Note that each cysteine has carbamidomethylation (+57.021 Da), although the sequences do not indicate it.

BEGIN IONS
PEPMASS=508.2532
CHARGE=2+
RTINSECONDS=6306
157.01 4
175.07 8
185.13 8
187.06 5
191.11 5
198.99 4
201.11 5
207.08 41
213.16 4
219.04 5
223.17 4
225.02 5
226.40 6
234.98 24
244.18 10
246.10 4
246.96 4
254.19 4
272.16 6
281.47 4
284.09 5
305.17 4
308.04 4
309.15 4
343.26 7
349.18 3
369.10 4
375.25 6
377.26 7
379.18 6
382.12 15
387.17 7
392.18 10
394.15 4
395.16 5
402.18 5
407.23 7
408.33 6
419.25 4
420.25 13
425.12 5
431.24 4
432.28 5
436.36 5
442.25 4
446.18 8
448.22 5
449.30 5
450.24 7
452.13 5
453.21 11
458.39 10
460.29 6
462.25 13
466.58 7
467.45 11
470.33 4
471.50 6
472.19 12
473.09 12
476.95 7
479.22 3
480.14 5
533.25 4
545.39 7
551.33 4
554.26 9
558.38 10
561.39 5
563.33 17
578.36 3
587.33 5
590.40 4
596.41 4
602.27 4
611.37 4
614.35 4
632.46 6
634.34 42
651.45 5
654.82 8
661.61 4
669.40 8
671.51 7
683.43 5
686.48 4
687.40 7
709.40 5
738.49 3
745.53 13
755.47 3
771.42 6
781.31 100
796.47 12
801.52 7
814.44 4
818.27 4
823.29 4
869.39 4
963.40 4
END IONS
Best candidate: AYFAE(+14.02)LCK
Estimated confidence: 90%
Modifications: methylation on E5 | Elemental formula: C47H70N10O13S | Matched intensity: 35% | Cleavages seen: 6 of 7 | Order not fixed by the main ion series: A1-Y2
Identified fragments: 781.31: y6, 634.34: y5, 207.08: a2, 234.98: b2, 563.33: y4, 382.12: b3, 420.25: y3, 453.21: b4, 709.40: b6, 402.18: y3-H2O, 869.39: b7

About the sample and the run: The sample analysed here came from Leishmania donovani. Experimental condition: strain: HU3; material: promastigote cells; time: mid-logarithmic growth phase; medium: RPMI with 10% fetal bovine serum and hemin. The digesting enzyme was trypsin. For these measurements the instrument was LTQ Orbitrap Velos. Low-resolution MS/MS; allow 0.5 m/z on fragment masses.